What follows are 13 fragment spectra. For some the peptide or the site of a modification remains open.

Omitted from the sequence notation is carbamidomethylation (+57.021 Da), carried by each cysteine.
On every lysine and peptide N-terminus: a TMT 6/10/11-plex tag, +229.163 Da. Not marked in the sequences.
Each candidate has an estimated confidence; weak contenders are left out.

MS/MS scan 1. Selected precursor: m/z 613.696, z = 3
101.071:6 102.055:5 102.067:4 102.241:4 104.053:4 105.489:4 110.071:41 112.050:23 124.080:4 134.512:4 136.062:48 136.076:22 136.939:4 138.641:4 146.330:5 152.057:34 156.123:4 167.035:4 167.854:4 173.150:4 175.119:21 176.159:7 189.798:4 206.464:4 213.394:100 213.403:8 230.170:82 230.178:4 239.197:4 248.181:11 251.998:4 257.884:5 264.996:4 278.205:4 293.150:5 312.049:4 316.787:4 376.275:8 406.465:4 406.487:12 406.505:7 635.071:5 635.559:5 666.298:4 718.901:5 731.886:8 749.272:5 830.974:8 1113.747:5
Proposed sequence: no confident match

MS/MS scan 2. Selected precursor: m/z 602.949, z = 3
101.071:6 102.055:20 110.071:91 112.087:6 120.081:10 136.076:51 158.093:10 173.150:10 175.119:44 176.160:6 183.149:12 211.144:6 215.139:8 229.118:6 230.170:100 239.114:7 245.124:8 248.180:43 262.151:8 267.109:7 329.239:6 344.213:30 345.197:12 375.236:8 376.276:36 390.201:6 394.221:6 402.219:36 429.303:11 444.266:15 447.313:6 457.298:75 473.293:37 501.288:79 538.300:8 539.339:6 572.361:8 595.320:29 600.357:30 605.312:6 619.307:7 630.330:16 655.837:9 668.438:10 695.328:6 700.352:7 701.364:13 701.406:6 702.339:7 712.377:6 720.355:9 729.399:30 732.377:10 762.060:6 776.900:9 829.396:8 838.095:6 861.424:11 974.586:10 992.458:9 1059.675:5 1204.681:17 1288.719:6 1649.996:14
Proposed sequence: no reliable match

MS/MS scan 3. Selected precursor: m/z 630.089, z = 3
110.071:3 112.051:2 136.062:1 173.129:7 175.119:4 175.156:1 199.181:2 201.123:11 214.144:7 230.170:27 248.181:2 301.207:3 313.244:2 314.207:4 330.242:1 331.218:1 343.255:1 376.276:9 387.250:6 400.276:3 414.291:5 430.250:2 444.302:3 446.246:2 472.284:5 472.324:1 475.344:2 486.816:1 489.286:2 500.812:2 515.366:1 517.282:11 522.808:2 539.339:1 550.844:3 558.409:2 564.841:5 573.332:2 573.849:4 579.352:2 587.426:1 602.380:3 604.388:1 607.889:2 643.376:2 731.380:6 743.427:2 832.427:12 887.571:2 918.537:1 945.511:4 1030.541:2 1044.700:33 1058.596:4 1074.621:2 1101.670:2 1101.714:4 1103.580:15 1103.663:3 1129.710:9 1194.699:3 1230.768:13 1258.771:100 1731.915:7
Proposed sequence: not identified

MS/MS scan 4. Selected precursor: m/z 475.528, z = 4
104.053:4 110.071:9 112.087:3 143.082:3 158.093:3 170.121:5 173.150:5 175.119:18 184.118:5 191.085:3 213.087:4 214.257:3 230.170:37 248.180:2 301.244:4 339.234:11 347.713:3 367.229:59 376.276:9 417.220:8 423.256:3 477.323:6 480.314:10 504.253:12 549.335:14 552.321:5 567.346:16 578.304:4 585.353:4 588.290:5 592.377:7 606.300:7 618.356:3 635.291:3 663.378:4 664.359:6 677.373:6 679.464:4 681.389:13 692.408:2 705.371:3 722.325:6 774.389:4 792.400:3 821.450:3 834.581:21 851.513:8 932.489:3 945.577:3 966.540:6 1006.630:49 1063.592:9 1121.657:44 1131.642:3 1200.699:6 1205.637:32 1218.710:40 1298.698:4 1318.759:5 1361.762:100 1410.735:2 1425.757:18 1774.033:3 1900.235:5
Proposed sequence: unknown

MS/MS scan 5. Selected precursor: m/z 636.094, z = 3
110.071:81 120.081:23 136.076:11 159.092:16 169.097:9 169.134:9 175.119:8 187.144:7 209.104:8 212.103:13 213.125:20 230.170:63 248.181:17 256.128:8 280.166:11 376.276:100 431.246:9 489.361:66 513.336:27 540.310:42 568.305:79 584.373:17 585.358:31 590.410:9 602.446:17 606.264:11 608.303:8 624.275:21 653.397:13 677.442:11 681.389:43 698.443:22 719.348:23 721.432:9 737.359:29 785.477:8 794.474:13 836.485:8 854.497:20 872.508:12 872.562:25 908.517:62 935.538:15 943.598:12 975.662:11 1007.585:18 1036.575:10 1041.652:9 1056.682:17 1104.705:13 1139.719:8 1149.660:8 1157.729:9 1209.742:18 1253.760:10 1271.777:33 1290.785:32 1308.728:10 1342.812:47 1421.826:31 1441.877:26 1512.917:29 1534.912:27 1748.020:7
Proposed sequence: KKCLSILK (confidence 55%)
Assigned peaks:
- tag ion, 230.17
- y1, 376.28
- y2, 489.36
- y3, 602.45
- b3, 1104.71

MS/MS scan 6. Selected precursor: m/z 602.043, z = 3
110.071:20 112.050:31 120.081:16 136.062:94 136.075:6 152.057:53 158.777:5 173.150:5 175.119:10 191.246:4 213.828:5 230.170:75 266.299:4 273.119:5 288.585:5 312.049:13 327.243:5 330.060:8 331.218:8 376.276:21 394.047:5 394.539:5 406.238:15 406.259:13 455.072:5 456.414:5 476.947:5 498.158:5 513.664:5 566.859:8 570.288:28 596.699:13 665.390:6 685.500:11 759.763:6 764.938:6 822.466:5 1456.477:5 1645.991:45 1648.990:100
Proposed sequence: TVEINGEKVK (confidence 70%)
Assigned peaks:
- tag ion, 230.17
- b1, 331.22
- y1, 376.28
- y6 2+, 566.86
- b8 2+, 665.39

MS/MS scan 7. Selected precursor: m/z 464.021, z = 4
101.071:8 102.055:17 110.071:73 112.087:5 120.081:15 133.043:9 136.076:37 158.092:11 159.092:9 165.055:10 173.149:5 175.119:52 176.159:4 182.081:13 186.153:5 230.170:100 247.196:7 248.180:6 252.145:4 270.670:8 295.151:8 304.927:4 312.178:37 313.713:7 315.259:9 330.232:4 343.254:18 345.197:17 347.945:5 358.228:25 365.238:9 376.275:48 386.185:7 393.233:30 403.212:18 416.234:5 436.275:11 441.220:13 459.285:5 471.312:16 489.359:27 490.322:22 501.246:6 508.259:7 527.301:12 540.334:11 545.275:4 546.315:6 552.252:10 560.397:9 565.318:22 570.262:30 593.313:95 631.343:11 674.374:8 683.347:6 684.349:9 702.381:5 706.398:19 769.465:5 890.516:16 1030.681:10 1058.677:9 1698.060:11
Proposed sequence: IFPNKPASHPMR (confidence 70%)
Assigned peaks:
- imm. H, 110.07
- imm. R-NH3, 112.09
- imm. F, 120.08
- y1-NH3, 158.09
- y1, 175.12
- tag ion, 230.17
- a1, 315.26
- b1, 343.25
- y3-NH3, 386.19
- y3, 403.21
- b2, 490.32
- a5, 1030.68
- b5, 1058.68

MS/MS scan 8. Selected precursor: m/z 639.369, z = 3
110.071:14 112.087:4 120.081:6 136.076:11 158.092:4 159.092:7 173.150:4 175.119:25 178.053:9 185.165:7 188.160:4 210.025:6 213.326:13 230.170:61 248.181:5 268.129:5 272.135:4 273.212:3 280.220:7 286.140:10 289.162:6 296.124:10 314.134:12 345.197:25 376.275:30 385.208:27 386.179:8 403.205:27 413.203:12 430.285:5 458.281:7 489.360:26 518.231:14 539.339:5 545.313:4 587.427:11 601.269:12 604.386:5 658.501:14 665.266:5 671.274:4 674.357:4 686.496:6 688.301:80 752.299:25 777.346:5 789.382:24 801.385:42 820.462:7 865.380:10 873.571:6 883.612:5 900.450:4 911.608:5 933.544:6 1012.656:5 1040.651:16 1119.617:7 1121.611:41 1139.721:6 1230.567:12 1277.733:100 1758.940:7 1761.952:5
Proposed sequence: no reliable match

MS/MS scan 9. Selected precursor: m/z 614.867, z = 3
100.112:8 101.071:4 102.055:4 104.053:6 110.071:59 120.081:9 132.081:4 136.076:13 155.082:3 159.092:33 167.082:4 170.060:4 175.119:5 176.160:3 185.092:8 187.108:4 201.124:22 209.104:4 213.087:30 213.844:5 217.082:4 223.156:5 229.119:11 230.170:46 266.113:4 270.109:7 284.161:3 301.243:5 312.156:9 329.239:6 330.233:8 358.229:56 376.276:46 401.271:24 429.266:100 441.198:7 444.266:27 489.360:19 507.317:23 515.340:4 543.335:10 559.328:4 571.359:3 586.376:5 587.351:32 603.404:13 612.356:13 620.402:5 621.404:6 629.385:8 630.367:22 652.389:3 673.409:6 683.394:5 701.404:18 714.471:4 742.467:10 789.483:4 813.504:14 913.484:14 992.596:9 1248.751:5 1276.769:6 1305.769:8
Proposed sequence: no confident match

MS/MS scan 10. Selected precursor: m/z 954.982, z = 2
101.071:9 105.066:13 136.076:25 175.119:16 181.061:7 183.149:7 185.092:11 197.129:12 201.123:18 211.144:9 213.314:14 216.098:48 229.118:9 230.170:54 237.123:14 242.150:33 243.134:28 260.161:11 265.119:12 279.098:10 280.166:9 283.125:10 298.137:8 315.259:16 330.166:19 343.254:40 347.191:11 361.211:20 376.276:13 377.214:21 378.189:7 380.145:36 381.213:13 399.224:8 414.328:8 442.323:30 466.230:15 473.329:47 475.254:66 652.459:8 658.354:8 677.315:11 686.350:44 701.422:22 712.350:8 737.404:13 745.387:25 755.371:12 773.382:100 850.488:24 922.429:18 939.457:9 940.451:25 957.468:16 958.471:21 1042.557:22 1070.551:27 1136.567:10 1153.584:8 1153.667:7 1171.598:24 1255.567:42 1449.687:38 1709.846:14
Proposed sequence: no reliable match

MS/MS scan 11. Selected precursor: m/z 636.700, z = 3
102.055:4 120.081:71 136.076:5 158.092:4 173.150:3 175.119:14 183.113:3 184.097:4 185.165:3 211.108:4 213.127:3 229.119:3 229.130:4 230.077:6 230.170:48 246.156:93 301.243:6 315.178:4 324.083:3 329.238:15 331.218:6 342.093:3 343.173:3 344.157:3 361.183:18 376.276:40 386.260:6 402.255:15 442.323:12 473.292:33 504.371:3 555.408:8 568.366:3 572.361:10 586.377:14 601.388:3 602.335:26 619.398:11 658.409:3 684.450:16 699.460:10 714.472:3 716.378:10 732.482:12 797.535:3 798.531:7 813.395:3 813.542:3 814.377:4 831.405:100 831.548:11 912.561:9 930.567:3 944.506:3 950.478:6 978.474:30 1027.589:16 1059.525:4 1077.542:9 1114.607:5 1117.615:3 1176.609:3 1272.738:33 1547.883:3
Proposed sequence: VNWSDLSVTTVTK (confidence 25%)
Assigned peaks:
- tag ion, 230.17
- a1, 301.24
- b1, 329.24
- y1, 376.28
- b5-H2O, 813.40
- b5-NH3, 814.38
- b5, 831.41
- b6, 944.51

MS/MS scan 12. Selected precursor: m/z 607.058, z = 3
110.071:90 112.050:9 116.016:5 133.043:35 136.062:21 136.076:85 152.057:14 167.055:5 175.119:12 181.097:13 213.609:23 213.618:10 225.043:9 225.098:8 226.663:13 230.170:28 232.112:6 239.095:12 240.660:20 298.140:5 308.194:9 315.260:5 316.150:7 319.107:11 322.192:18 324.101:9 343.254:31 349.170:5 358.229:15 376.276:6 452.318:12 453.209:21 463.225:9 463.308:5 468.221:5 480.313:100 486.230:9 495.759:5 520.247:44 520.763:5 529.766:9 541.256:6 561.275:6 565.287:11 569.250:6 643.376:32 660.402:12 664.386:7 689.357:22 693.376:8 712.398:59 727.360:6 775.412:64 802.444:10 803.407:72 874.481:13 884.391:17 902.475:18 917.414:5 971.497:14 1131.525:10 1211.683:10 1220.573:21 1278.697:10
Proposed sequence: not identified

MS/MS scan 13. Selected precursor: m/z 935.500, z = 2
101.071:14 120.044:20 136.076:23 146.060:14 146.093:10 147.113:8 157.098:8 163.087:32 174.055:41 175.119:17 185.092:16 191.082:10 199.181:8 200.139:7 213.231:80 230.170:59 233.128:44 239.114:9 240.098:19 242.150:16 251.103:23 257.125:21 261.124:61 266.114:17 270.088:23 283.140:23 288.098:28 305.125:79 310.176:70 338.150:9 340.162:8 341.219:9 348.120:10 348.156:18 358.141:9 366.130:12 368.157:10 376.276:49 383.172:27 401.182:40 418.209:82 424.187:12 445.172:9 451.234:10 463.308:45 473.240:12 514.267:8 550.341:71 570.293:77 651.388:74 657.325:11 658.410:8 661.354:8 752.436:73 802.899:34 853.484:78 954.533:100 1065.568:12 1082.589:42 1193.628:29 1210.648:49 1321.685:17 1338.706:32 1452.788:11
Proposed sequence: unassigned

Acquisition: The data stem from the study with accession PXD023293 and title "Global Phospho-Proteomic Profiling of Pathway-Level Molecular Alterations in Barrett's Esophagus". Sampled organism(s): Homo sapiens. The digestion used trypsin. The mass spectrometer used for acquisition was Q Exactive HF-X. Fragment peaks have been charge-reduced to 1+ wherever their charge could be determined.